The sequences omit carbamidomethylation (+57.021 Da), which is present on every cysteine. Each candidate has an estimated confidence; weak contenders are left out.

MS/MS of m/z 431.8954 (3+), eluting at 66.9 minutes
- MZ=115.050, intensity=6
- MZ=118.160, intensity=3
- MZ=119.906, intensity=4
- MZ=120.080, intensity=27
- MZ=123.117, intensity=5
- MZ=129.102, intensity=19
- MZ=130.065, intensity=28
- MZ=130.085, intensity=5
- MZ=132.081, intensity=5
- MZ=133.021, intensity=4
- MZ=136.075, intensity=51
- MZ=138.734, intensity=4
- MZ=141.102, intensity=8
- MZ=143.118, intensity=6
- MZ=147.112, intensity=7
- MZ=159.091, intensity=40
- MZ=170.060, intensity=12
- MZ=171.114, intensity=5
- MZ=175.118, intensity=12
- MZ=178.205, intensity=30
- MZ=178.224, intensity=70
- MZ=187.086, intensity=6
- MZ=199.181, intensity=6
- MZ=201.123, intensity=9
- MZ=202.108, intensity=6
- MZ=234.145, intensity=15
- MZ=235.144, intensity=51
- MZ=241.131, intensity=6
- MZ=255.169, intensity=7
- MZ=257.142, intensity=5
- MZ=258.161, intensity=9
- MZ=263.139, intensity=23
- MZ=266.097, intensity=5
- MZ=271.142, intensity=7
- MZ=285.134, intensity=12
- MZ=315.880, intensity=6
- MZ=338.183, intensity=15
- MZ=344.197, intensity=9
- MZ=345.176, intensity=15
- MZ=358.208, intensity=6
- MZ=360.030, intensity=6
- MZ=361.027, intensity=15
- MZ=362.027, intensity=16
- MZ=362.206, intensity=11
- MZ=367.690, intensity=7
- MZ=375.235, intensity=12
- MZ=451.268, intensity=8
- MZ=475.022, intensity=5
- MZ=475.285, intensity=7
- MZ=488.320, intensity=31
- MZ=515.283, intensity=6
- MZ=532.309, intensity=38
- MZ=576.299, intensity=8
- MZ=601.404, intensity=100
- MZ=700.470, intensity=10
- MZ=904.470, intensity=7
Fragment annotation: 147.112 y1 | 234.145 y2 | 362.206 y3 | 475.285 y4 | 532.309 y5 | 904.470 y7 | 576.299 b3 | 129.102 y1-H2O | 130.085 y1-NH3 | 344.197 y3-H2O | 345.176 y3-NH3 | 515.283 y5-NH3 | 120.080 immonium F | 159.091 immonium W
Candidate: FK[GG]WWGLQSK
Reliability: 0.99
Calculated mass: 1292.6666 Da; Share of listed intensity explained: 25%; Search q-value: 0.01; Taxon: Homo sapiens; Measured neutral mass: 1292.664 Da

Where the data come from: The specimen is from Homo sapiens. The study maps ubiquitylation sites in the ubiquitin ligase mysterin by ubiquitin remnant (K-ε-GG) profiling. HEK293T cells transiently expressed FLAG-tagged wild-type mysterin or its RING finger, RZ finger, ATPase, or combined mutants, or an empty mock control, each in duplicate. Conditions of this sample: strain: HEK293T; material: cells; genotype: mysterin RZ finger mutant (H4509A) overexpression; extract: K-ε-GG ubiquitin remnant peptide enrichment. Peptides were produced with trypsin as the protease. Run on Orbitrap Fusion Lumos, fragmented with HCD.